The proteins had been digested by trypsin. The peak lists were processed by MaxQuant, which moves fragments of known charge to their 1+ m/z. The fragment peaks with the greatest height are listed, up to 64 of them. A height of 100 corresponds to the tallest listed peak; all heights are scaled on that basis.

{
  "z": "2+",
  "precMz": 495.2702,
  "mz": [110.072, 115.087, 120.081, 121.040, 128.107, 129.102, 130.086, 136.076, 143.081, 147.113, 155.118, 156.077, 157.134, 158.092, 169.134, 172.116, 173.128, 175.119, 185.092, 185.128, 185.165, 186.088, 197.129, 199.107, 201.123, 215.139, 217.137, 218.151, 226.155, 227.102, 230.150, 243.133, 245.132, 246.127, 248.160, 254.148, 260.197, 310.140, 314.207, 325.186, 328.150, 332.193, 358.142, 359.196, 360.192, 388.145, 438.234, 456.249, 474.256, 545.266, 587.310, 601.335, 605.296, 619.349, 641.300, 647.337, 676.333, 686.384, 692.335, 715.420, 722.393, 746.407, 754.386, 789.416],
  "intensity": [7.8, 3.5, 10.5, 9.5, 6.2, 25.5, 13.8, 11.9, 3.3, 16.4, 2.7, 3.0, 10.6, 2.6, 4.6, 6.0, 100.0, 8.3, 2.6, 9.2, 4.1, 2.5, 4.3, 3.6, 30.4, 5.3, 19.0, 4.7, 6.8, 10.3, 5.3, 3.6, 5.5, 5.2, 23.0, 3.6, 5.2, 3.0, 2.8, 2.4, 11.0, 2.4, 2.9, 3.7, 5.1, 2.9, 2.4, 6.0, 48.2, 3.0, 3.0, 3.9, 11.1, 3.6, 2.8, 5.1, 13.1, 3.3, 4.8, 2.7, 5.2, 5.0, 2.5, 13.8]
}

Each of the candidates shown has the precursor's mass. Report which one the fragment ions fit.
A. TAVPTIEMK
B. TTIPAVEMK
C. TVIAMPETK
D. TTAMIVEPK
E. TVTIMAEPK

Option: C; peptide: TVIAMPETK. Match counts for b and y ions: 1 for A, 1 for B, 8 for C, 1 for D and 3 for E.

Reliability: 99%
Matched peaks:
  147.113 y1
  248.160 y2
  474.256 y4
  605.296 y5
  676.333 y6
  789.416 y7
  201.123 b2
  314.207 b3
  129.102 y1-H2O
  130.086 y1-NH3
  230.150 y2-H2O
  359.196 y3-H2O
  456.249 y4-H2O
  173.128 a2
  157.134 int. IA-CO
  185.128 int. IA
  199.107 int. PE-CO
  227.102 int. PE
  310.140 int. PET-H2O
  328.150 int. PET
  358.142 int. MPE